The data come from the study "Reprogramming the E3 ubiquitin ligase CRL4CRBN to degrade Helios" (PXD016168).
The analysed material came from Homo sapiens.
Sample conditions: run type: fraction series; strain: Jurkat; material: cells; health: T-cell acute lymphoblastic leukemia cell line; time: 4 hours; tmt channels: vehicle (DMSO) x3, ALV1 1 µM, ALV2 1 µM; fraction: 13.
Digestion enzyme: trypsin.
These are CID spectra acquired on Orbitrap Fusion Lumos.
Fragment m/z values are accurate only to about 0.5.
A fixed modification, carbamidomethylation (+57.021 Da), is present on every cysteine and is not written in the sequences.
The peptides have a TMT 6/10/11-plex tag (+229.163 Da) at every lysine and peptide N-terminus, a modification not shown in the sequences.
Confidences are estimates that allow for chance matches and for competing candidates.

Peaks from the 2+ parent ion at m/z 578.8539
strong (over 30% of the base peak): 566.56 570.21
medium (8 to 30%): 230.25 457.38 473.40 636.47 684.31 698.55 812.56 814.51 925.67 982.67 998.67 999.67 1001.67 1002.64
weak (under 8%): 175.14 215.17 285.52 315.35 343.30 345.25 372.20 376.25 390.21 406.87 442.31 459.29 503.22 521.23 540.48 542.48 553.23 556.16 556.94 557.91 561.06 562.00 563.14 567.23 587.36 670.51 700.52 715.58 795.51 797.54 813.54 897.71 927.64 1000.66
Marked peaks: y4 (459.29); y4++ (230.25); y5 +Q (587.36); y6 +L (700.52); y7 +N (814.51); b1 +L (343.30); b2 +N (457.38); b4 +LQ (698.55); b5 +N (812.56); b6 +I (925.67); b7 +G (982.67); y4-NH3 (442.31); a1 (315.35); a3 (542.48); prec-H2O++ (570.21); b5 isotope (813.54)
Best match: LNLQNIGR
Estimated confidence: high, 99%
Formula: C47[13C]4H90N15[15N]O14 | Mass error: +0.5 ppm | Bond coverage: 7 of 7 | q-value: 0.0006 | Protein match: Ankyrin repeat and LEM domain-containing protein 2 (ANKLE2, Q86XL3) | Protein positions: 739-746